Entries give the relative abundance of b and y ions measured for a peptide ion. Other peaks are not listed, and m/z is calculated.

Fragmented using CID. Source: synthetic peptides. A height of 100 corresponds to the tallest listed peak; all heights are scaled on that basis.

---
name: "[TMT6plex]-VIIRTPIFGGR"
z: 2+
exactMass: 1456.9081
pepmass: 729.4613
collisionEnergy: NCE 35
mz: [289.162, 323.687, 329.239, 436.230, 442.323, 508.804, 511.850, 549.314, 555.407, 565.346, 585.384, 613.895, 642.406, 646.367, 711.508, 747.415, 812.556, 903.516, 1016.600, 1022.692, 1129.684, 1169.761, 1226.782, 1283.804]
intensity: [2, 5, 37, 7, 35, 9, 9, 2, 26, 12, 5, 16, 49, 40, 100, 35, 12, 5, 12, 7, 9, 9, 7, 53]
assignment: ["y3", "y6^2+", "b1", "y4", "b2", "y9^2+", "b7^2+", "y5", "b3", "y10^2+", "b8^2+", "b9^2+", "b10^2+", "y6", "b4", "y7", "b5", "y8", "y9", "b7", "y10", "b8", "b9", "b10"]

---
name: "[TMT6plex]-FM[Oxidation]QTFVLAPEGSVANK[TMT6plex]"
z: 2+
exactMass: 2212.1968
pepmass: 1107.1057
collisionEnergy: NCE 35
mz: [376.276, 377.239, 490.319, 561.356, 660.424, 747.456, 753.380, 804.478, 900.449, 933.520, 999.517, 1030.573, 1112.601, 1183.638, 1214.694, 1313.763, 1409.734, 1460.831, 1561.879]
intensity: [6, 3, 9, 12, 3, 3, 6, 21, 12, 6, 24, 100, 15, 38, 32, 15, 3, 9, 6]
assignment: ["y1", "b1", "y2", "y3", "y4", "y5", "b4", "y6", "b5", "y7", "b6", "y8", "b7", "b8", "y10", "y11", "b10", "y12", "y13"]

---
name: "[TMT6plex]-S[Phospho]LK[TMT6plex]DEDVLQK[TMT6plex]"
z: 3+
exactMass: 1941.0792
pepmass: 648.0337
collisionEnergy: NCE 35
mz: [309.213, 358.747, 376.276, 397.169, 416.260, 434.259, 480.782, 491.772, 504.334, 510.253, 538.295, 556.294, 613.807, 617.418, 663.341, 716.487, 719.883, 773.466, 783.913, 831.514, 867.510, 960.556, 1075.583]
intensity: [1, 7, 42, 8, 2, 20, 2, 56, 37, 3, 9, 38, 92, 83, 34, 100, 31, 50, 31, 19, 1, 45, 9]
assignment: ["y3^2+", "y4^2+", "y1", "b1", "y5^2+", "b3^2+", "y6^2+", "b4^2+", "y2", "b2", "y7^2+", "b5^2+", "b6^2+", "y3", "b7^2+", "y4", "b8^2+", "y9^2+", "b9^2+", "y5", "b3", "y6", "y7"]

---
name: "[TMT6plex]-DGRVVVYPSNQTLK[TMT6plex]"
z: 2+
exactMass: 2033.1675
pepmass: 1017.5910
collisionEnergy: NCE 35
mz: [345.197, 376.276, 489.360, 558.320, 590.407, 639.866, 657.388, 718.466, 756.457, 773.415, 829.957, 832.509, 845.496, 855.525, 919.541, 1179.657, 1278.725, 1316.716, 1377.794, 1476.862, 1658.906, 1689.985]
intensity: [3, 6, 3, 2, 2, 1, 1, 1, 2, 1, 2, 2, 100, 5, 1, 9, 3, 2, 2, 2, 3, 4]
assignment: ["b1", "y1", "y2", "b3", "y3", "y9^2+", "b4", "y4", "b5", "b12^2+", "b13^2+", "y5", "y13^2+", "b6", "y6", "y8", "y9", "b10", "y10", "y11", "b13", "y13"]

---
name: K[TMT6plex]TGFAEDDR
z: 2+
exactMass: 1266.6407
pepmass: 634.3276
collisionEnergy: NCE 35
mz: [290.146, 376.664, 405.173, 432.245, 455.699, 459.313, 516.334, 534.215, 547.272, 605.253, 663.403, 734.440, 752.321, 809.342, 863.482, 910.390, 978.509, 1093.536]
intensity: [67, 5, 11, 2, 1, 10, 7, 5, 3, 6, 10, 11, 3, 8, 24, 2, 100, 39]
assignment: ["y2", "y6^2+", "y3", "b6^2+", "y8^2+", "b2", "b3", "y4", "b8^2+", "y5", "b4", "b5", "y6", "y7", "b6", "y8", "b7", "b8"]

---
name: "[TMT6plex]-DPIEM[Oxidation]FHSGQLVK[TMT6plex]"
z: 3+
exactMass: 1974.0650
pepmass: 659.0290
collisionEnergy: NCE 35
mz: [345.197, 376.276, 475.344, 499.303, 555.334, 558.273, 572.837, 588.428, 601.789, 630.300, 646.355, 684.377, 694.329, 716.487, 750.871, 767.418, 773.508, 800.406, 815.945, 831.412, 860.540, 978.480, 997.599]
intensity: [47, 76, 100, 29, 18, 65, 12, 76, 65, 35, 12, 24, 76, 18, 41, 12, 76, 41, 65, 18, 94, 41, 6]
assignment: ["b1", "y1", "y2", "y7^2+", "b3", "b7^2+", "y8^2+", "y3", "b8^2+", "b9^2+", "y9^2+", "b4", "b10^2+", "y4", "b11^2+", "y11^2+", "y5", "b12^2+", "y12^2+", "b5", "y6", "b6", "y7"]

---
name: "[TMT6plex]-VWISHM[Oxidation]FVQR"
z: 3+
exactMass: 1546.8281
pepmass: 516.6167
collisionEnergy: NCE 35
mz: [175.119, 303.178, 329.239, 348.679, 402.246, 417.208, 426.750, 460.724, 500.268, 549.314, 573.802, 610.306, 623.336, 628.402, 687.366, 696.350, 715.434, 833.409, 852.493, 920.441]
intensity: [12, 9, 20, 5, 23, 26, 58, 20, 64, 94, 15, 6, 19, 49, 31, 100, 85, 9, 6, 5]
assignment: ["y1", "y2", "b1", "y5^2+", "y3", "y6^2+", "b5^2+", "y7^2+", "b6^2+", "y4", "b7^2+", "y9^2+", "b8^2+", "b3", "b9^2+", "y5", "b4", "y6", "b5", "y7"]

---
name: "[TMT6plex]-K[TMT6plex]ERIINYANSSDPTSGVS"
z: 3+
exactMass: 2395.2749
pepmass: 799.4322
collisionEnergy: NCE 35
mz: [547.272, 549.874, 606.895, 662.299, 688.427, 716.471, 723.945, 749.331, 780.967, 824.483, 867.999, 925.512, 974.039, 1024.562, 1068.078, 1096.589, 1098.740]
intensity: [14, 2, 2, 2, 4, 4, 9, 5, 15, 6, 13, 100, 2, 22, 9, 79, 2]
assignment: ["y6", "b5^2+", "b6^2+", "y7", "b7^2+", "b2", "b8^2+", "y8", "b9^2+", "b10^2+", "b11^2+", "b12^2+", "b13^2+", "b14^2+", "b15^2+", "b16^2+", "b5"]

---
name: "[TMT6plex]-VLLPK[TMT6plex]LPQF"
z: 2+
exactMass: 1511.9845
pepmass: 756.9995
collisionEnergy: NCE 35
mz: [329.239, 391.198, 442.323, 479.800, 504.282, 505.362, 555.407, 561.904, 592.884, 610.431, 652.460, 674.460, 861.540, 958.592, 1009.717, 1071.676, 1122.802, 1184.760]
intensity: [25, 7, 48, 1, 3, 23, 59, 52, 2, 2, 1, 30, 3, 100, 6, 21, 15, 23]
assignment: ["b1", "y3", "b2", "y6^2+", "y4", "b5^2+", "b3", "b6^2+", "y8^2+", "b7^2+", "b4", "b8^2+", "y5", "y6", "b5", "y7", "b6", "y8"]